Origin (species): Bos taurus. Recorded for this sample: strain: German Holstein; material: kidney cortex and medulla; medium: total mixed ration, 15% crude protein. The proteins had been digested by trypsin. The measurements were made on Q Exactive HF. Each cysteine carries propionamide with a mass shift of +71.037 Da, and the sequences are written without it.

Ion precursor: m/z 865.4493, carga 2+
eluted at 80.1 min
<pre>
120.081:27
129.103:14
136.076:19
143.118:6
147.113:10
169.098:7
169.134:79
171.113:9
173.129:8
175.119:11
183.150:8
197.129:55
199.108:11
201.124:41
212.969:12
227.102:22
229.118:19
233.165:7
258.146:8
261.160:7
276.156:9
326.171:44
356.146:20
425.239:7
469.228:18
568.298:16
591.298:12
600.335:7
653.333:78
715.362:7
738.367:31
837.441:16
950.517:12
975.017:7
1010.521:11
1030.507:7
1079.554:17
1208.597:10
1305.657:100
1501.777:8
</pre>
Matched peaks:
147.113: y1 +K
276.156: y2 +E
591.298: y5 +TVD
738.367: y6 +F
837.441: y7 +V
950.517: y8 +L
1079.554: y9 +E
1208.597: y10 +E
1305.657: y11 +P
653.333: y11²⁺
1501.777: y13 +PV
229.118: b2 +DI
326.171: b3 +P
425.239: b4 +V
129.103: y1-H2O
258.146: y2-H2O
201.124: a2
169.134: internal-PV-CO
197.129: internal-PV
199.108: internal-PE-CO
227.102: internal-PE
356.146: internal-PEE
469.228: internal-PEEL
568.298: internal-PEELV
715.362: internal-PEELVF
120.081: imm(F)
Top candidate: DIPVPEELVFTVDEK
Assignment confidence: secure, 99%
Molecular formula: C79H124N16O27
Monoisotopic mass: 1728.8822 Da
Intensity explained: 85%
Bonds covered: 11 of 14
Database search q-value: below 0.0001
Protein: Peroxisomal carnitine O-octanoyltransferase (CROT, O19094)